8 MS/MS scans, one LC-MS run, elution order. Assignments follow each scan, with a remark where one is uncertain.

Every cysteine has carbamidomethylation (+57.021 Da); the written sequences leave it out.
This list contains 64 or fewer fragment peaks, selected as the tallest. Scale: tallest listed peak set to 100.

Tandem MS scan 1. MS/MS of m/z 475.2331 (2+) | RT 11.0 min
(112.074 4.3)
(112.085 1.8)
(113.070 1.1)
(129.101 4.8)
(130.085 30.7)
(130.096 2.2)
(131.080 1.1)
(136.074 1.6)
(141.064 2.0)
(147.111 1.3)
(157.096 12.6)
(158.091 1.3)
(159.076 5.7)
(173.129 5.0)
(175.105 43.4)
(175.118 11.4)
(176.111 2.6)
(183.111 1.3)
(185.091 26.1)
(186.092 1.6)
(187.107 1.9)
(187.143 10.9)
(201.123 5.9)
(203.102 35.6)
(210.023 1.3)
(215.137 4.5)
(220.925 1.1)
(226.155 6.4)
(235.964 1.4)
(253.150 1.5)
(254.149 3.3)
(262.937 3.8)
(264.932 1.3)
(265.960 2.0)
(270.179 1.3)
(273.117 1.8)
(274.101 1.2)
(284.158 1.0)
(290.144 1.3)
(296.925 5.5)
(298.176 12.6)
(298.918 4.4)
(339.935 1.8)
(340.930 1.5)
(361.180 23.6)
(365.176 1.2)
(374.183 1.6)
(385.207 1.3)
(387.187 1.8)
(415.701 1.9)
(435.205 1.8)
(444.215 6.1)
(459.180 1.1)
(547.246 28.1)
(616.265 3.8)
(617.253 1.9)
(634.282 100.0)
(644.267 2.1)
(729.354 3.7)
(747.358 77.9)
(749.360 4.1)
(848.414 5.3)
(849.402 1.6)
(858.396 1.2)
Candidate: TTLSADADR
Confidence: 99%
Share of listed intensity explained: 78% | Organism: Bacillus subtilis | Measured neutral mass: 948.452 Da
Matched peaks: y1 175.118, y2 290.144, y3 361.180, y5 547.246, y6 634.282, y7 747.358, y7(2+) 374.183, y8 848.414, b2 203.102, y1-17 158.091, y2-17 273.117, y4-17 459.180, y6-18 616.265, y6-17 617.253, y7-18 729.354, y7-18(2+) 365.176, y8-18(2+) 415.701, b2-18 185.091, b3-18 298.176, b4-18 385.207, a2 175.105, int. SA-28 131.080, int. SA-18 141.064, int. SA 159.076, int. LS-28 173.129, int. LS-18 183.111, int. TL-28 187.143, int. LS 201.123, int. TL 215.137, int. SAD 274.101, int. LSAD 387.187, R-17 immonium 112.085

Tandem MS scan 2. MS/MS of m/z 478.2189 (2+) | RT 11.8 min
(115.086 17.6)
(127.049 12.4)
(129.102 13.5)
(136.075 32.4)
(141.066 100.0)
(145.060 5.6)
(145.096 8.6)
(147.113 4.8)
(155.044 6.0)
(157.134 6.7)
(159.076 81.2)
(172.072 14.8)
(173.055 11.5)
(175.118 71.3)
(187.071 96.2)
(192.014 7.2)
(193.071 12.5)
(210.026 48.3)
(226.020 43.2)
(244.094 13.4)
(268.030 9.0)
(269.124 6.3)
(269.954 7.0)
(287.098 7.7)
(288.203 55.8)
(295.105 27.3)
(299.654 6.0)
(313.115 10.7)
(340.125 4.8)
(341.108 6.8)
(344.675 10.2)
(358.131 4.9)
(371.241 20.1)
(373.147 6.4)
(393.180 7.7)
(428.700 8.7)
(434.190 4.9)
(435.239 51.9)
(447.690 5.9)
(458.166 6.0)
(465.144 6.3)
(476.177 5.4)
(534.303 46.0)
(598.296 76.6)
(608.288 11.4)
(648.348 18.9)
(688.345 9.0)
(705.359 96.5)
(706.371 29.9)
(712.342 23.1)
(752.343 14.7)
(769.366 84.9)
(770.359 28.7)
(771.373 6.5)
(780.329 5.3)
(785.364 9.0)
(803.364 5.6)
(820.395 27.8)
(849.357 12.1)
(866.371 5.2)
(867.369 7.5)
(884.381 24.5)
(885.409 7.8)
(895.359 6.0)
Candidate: ADGNYM[+15.9949]IR
Confidence: 99%
Share of listed intensity explained: 57% | Organism: Bacillus subtilis | Measured neutral mass: 954.423 Da
Matched peaks: y1 175.118, y2 288.203, y3 435.239, y4 598.296, y4(2+) 299.654, y5 712.342, y6 769.366, y7 884.381, b2 187.071, b3 244.094, b4 358.131, y3-64 371.241, y4-64 534.303, y5-64 648.348, y6-17 752.343, y7-64 820.395, y7-18 866.371, y7-17 867.369, y7-17(2+) 434.190, b4-18 340.125, b4-17 341.108, a2 159.076, int. DG-28 145.060, int. GN 172.072, int. DG 173.055, int. DGN 287.098, Y immonium 136.075

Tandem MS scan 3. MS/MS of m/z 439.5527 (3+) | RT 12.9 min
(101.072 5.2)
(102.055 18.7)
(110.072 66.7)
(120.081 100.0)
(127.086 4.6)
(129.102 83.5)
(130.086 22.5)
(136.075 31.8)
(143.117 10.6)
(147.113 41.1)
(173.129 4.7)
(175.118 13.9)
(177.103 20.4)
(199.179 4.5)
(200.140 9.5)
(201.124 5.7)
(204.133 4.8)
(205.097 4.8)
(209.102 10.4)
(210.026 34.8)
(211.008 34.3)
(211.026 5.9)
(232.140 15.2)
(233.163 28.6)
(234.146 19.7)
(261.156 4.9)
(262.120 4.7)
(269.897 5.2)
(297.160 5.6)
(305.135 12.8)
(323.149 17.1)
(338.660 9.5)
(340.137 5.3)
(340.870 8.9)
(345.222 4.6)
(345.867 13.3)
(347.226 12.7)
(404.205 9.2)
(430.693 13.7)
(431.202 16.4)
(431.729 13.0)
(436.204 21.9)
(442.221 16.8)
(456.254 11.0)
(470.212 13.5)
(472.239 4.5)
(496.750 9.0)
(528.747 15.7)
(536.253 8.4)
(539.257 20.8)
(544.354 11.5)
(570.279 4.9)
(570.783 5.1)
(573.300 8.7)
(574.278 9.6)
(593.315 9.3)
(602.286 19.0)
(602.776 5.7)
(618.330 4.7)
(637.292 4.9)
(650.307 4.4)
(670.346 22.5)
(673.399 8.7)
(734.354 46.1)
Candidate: LFNAHPTGSMNK
Confidence: 70%
Also possible: LFNAHPTGAM[+15.9949]NK (20%)
The fragments do not clearly separate these candidates.
Measured neutral mass: 1315.636 Da
Matched peaks for the leading candidate: y1 147.113, y5 536.253, y6 637.292, y7 734.354, y8(2+) 436.204, y11(2+) 602.286, b2 261.156, b10(2+) 528.747, y1-18 129.102, y1-17 130.086, a2 233.163, int. FNAH 470.212, H immonium 110.072, F immonium 120.081

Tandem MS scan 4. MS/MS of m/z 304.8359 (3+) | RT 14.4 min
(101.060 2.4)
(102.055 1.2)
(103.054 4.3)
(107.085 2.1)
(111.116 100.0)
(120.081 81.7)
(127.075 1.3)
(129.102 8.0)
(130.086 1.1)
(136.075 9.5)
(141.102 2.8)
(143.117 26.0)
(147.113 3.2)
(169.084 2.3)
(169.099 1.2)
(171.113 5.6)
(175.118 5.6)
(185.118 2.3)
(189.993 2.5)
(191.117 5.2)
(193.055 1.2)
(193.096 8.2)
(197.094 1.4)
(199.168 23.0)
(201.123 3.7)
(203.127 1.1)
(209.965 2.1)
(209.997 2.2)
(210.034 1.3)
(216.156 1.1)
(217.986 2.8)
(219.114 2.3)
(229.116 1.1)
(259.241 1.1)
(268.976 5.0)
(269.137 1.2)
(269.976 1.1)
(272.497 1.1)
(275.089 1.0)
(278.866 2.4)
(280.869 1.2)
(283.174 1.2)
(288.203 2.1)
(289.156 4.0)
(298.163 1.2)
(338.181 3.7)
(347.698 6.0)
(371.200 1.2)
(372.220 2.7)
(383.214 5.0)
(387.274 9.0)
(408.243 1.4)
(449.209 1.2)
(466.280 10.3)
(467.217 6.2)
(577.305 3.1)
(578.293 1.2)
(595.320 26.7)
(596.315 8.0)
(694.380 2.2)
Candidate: FAVEYRK
Confidence: 99%
Share of listed intensity explained: 40% | Organism: Bacillus subtilis | Measured neutral mass: 911.486 Da
Matched peaks: y1 147.113, y3 466.280, y4 595.320, y4(2+) 298.163, y5 694.380, y5(2+) 347.698, y6(2+) 383.214, b2 219.114, y1-18 129.102, y1-17 130.086, y4-18 577.305, y4-17 578.293, y4-18(2+) 289.156, a2 191.117, E immonium 102.055, F immonium 120.081, Y immonium 136.075

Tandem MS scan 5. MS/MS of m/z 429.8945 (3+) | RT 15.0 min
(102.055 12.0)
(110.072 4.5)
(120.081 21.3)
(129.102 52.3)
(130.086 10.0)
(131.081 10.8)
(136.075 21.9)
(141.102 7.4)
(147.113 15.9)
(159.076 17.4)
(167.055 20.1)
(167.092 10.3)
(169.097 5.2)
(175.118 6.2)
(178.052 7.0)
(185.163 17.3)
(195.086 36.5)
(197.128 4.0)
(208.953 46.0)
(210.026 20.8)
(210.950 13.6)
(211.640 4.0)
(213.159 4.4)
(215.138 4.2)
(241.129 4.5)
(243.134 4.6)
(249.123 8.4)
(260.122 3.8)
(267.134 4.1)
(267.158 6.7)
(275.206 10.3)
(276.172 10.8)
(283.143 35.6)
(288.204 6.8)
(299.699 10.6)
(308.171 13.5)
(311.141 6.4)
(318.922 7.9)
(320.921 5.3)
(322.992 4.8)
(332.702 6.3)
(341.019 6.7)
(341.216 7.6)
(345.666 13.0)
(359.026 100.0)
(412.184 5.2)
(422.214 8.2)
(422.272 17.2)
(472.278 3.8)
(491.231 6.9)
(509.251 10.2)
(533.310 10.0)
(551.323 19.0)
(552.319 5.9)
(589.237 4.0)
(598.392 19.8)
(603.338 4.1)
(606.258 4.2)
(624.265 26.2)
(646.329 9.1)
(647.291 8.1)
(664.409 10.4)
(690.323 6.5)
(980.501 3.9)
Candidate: GHINSDLEFKK
Confidence: 99%
Share of listed intensity explained: 38% | Organism: Bacillus subtilis | Measured neutral mass: 1286.662 Da
Matched peaks: y1 147.113, y2 275.206, y3 422.272, y3(2+) 211.640, y4 551.323, y5 664.409, y5(2+) 332.702, y8 980.501, b2 195.086, b3 308.171, b4 422.214, b5 509.251, b6 624.265, y1-18 129.102, y1-17 130.086, y4-18 533.310, y4-18(2+) 267.158, b5-18 491.231, b6-18 606.258, a2 167.092, E immonium 102.055, H immonium 110.072, F immonium 120.081

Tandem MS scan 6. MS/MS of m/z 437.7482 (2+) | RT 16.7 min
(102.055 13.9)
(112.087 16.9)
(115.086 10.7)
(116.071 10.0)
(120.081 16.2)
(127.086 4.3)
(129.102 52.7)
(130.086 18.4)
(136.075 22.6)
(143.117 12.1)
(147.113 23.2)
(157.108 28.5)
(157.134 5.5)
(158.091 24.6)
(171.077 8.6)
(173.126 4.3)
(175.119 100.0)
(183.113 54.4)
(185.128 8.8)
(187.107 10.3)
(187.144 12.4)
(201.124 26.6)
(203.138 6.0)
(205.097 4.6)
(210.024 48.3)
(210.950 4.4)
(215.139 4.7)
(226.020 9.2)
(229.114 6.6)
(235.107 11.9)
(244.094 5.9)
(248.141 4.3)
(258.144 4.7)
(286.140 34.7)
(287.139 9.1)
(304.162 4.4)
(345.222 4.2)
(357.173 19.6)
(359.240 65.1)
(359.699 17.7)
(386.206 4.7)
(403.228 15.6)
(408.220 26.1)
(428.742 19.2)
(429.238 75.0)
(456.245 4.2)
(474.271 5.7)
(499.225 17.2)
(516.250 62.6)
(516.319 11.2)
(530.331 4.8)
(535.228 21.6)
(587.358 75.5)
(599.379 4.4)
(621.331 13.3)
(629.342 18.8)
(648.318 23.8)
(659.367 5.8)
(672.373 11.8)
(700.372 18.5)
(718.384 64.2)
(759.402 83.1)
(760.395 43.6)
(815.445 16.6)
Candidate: RPFDIAR
Confidence: 99%
Share of listed intensity explained: 40% | Organism: Bacillus subtilis | Measured neutral mass: 873.482 Da
Matched peaks: y1 175.119, y3 359.240, y4 474.271, y5 621.331, y6 718.384, y6(2+) 359.699, b4 516.250, b5 629.342, b6 700.372, y1-18 157.108, y1-17 158.091, b4-17 499.225, precursor-18(2+) 428.742, precursor-17(2+) 429.238, R-17 immonium 112.087, F immonium 120.081

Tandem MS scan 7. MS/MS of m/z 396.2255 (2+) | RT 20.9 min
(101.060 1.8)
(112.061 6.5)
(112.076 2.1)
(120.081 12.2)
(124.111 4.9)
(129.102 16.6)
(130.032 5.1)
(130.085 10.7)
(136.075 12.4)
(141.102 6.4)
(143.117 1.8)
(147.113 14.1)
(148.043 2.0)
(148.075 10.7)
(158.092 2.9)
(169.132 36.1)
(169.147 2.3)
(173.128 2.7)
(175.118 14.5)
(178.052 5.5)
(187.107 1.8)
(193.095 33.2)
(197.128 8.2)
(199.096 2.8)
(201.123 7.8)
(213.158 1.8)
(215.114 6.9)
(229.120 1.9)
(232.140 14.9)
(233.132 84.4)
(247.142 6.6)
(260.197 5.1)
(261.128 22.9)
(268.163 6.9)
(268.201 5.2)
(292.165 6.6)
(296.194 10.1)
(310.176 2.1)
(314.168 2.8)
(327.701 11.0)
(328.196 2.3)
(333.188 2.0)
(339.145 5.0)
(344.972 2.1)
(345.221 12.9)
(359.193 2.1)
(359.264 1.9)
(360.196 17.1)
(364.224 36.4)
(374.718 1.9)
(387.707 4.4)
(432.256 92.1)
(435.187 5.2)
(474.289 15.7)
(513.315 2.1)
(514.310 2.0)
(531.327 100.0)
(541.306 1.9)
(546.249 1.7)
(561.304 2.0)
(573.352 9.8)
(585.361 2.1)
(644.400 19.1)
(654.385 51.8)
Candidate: M[+15.9949]LVSIGR
Confidence: 99%
Share of listed intensity explained: 56% | Organism: Bacillus subtilis | Measured neutral mass: 790.436 Da
Matched peaks: y1 175.118, y2 232.140, y3 345.221, y4 432.256, y5 531.327, y6 644.400, b2 261.128, b3 360.196, y1-17 158.092, y2-17 215.114, y3-17 328.196, y5-18 513.315, b2-64 197.128, a2 233.132, precursor-64(2+) 364.224, precursor-17(2+) 387.707, int. SI-28 173.128, int. VS 187.107, int. SI 201.123, int. LV 213.158

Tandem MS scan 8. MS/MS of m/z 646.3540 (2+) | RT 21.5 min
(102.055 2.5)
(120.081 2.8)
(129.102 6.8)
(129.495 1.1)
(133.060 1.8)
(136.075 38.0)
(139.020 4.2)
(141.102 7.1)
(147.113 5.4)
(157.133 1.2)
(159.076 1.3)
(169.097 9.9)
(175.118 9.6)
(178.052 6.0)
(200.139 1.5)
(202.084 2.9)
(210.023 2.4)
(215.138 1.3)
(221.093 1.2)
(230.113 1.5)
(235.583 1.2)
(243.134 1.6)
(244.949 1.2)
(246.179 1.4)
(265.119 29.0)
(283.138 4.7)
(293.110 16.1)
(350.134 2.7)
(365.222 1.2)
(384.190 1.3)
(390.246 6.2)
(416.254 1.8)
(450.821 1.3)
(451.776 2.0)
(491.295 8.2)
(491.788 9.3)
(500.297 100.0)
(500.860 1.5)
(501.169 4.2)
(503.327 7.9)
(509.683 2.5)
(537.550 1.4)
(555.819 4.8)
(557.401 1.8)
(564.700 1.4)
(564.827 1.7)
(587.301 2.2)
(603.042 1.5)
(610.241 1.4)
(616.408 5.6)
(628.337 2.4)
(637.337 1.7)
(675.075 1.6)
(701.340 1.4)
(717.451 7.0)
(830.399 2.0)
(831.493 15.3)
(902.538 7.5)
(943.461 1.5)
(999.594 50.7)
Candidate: YEPANTLLSKR
Confidence: 99%
Share of listed intensity explained: 82% | Organism: Bacillus subtilis | Measured neutral mass: 1290.693 Da
Matched peaks: y1 175.118, y3 390.246, y4 503.327, y5 616.408, y6 717.451, y7 831.493, y7(2+) 416.254, y8 902.538, y8(2+) 451.776, y9 999.594, y9(2+) 500.297, y10(2+) 564.827, b2 293.110, y9-18(2+) 491.295, y9-17(2+) 491.788, y10-18(2+) 555.819, a2 265.119, precursor-18(2+) 637.337, int. PA-28 141.102, int. PA 169.097, int. TL 215.138, int. PAN 283.138, E immonium 102.055, Y immonium 136.075

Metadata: Organism(s): Bacillus subtilis. Conditions of this sample: strain: NCIB3610. For digestion, trypsin was used. MS instrument: Q Exactive.